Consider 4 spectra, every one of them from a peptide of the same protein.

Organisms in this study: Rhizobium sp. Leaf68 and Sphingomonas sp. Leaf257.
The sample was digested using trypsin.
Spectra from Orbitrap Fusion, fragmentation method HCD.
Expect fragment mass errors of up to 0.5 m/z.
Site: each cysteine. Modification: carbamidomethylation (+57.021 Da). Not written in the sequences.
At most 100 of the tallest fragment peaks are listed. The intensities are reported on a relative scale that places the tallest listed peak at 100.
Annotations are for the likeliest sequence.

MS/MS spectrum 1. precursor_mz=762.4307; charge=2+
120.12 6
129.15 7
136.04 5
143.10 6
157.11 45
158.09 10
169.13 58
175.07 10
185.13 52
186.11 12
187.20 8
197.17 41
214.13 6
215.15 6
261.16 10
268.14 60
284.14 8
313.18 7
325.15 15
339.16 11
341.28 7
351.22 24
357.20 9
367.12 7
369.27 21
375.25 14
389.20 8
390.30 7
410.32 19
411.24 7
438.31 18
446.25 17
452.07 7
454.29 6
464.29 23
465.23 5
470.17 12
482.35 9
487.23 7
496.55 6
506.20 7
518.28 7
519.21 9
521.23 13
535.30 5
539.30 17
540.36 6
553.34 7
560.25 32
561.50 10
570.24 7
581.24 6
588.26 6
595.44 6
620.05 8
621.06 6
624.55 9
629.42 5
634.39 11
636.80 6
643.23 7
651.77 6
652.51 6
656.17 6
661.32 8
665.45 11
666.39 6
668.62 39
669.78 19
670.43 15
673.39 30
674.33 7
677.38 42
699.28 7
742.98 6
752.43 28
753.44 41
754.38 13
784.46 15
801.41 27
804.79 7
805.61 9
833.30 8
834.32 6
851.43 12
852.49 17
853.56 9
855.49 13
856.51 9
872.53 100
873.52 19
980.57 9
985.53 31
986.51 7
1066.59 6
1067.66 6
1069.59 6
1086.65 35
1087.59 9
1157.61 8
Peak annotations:
ion	m/z
y3 +GGK	261.16
y4 +N	375.25
y5 +A	446.25
y6 +N	560.25
y7 +I	673.39
y8 +Q	801.41
y9 +A	872.53
y10 +I	985.53
y11 +T	1086.65
y12 +A	1157.61
y14 2+ +PV	677.38
b3 +GLP	268.14
b4 +V	367.12
b5 +A	438.31
b6 +T	539.30
b7 +I	652.51
b9 +AQ	851.43
y1-H2O	129.15
y4-H2O	357.20
y11-NH3	1069.59
b6-H2O	521.23
b7-H2O	634.39
a2	143.10
a4	339.16
a5	410.32
p-H2O 2+	753.44
b6 M+1	540.36
y7 M+1	674.33
y9 M+1	873.52
y10 M+1	986.51
y11 M+1	1087.59
Match: GLPVATIAQINANGGK, confident

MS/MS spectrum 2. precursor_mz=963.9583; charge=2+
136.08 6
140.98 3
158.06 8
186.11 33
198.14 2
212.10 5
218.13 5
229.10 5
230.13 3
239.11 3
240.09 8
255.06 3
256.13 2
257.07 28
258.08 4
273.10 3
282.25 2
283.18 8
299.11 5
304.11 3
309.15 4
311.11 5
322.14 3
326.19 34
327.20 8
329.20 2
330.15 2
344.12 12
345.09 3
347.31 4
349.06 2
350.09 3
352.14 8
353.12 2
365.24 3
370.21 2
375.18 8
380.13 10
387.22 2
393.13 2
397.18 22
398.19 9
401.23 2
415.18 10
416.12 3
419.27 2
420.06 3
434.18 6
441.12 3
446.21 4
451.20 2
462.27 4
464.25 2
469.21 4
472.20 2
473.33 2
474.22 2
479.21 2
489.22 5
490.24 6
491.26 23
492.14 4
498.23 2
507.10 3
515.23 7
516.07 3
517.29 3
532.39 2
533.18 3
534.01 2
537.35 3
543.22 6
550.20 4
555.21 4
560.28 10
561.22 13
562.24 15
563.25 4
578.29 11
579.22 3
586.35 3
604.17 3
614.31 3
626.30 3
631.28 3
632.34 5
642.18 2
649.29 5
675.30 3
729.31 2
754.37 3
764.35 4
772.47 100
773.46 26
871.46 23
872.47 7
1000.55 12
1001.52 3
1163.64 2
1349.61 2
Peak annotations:
ion	m/z
y2 +AK	218.13
y3 +E	347.31
y4 +S	434.18
y5 +G	491.26
y6 +A	562.24
y8 +PL	772.47
y9 +V	871.46
y10 +E	1000.55
y11 +Y	1163.64
y13 +AD	1349.61
b2 +NA	186.11
b3 +A	257.07
b4 +S	344.12
b5 +A	415.18
b6 +Y	578.29
b7 +A	649.29
b8 +D	764.35
y3-H2O	329.20
y5-H2O	473.33
y5-NH3	474.22
y8-H2O	754.37
b3-H2O	239.11
b3-NH3	240.09
b4-H2O	326.19
b5-H2O	397.18
b6-H2O	560.28
b6-NH3	561.22
b7-H2O	631.28
b7-NH3	632.34
a2	158.06
a3	229.10
a5	387.22
a6	550.20
imm(Y)	136.08
y5 M+1	492.14
y6 M+1	563.25
b6 M+1	579.22
y8 M+1	773.46
y9 M+1	872.47
y10 M+1	1001.52
Match: NAASAYADYEVPLAGSEAK, confident

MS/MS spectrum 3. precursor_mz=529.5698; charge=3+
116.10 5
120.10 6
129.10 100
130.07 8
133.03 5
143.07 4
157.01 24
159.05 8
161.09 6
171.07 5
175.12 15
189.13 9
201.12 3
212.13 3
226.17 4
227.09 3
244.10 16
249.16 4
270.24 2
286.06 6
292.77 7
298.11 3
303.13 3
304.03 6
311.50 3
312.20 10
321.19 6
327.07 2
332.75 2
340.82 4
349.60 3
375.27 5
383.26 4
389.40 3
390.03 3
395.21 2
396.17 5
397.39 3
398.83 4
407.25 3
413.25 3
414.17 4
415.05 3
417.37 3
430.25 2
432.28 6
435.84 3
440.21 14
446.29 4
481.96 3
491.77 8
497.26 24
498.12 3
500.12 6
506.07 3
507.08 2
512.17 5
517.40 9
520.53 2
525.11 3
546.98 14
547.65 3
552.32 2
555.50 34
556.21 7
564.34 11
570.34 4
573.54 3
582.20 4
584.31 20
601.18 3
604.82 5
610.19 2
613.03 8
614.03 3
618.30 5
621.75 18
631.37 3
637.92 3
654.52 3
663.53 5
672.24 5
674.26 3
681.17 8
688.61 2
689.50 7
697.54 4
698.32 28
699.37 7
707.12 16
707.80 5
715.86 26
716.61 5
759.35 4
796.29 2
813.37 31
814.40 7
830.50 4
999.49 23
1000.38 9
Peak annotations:
ion	m/z
y1 +R	175.12
y2 +H	312.20
y3 +A	383.26
y4 +G	440.21
y5 +G	497.26
y6 +S	584.31
y7 +N	698.32
y8 +D	813.37
y9 +W	999.49
y10 2+ +Q	564.34
y11 2+ +D	621.75
y13 2+ +ST	715.86
b3 +GVS	244.10
y10-H2O 2+	555.50
a2	129.10
b2 or y1-H2O	157.01
b14 2+ or y13-H2O 2+	707.12
imm(W)	159.05
y5 M+1	498.12
y7 M+1	699.37
y8 M+1	814.40
y9 M+1	1000.38
Match: GVSTDQWDNSGGAHR, confident

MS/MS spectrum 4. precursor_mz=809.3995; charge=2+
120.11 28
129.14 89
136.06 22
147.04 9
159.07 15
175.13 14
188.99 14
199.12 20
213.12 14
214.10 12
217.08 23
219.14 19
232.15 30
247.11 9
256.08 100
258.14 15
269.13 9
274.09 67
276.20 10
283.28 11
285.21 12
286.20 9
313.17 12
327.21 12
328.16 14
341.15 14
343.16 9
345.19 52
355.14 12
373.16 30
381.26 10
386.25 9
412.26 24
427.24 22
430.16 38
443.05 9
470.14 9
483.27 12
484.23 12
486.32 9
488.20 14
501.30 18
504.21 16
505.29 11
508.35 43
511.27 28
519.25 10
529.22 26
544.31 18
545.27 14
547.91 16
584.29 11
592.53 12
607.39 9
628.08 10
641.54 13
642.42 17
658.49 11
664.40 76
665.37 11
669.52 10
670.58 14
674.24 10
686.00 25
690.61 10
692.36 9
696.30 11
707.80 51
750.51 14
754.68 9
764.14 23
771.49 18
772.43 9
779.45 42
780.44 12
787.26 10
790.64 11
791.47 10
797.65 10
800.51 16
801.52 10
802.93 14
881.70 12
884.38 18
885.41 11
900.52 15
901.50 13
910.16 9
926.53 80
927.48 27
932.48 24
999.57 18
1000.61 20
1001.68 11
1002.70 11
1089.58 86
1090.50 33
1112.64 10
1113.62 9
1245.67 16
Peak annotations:
ion	m/z
y1 +R	175.13
y2 +G	232.15
y3 +L	345.19
y4 +Y	508.35
y5 +V	607.39
y6 +G	664.40
y7 +D	779.45
y8 +F	926.53
y9 +Y	1089.58
y11 +GV	1245.67
b2 +DT	217.08
b3 +G	274.09
b4 +V	373.16
b5 +G	430.16
b6 +V	529.22
b7 +Y	692.36
y3-H2O	327.21
y3-NH3	328.16
b2-H2O	199.12
b3-H2O	256.08
b4-H2O	355.14
b5-H2O	412.26
b6-H2O	511.27
a2	188.99
a6	501.30
p-H2O 2+	800.51
imm(F)	120.11
imm(Y)	136.06
y6 M+1	665.37
y7 M+1	780.44
y8 M+1	927.48
y9 M+1	1090.50
Match: DTGVGVYFDGVYLGR, confident

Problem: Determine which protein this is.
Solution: TonB-dependent receptor (N4G62_03920, A0ABU5LMK3, Sphingomonas sanguinis).

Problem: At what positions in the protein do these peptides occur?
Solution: DTGVGVYFDGVYLGR (129-143), GLPVATIAQINANGGK (288-303), GVSTDQWDNSGGAHR (365-379), NAASAYADYEVPLAGSEAK (691-709).

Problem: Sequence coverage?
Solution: Out of 802 residues, 65; that is 8%.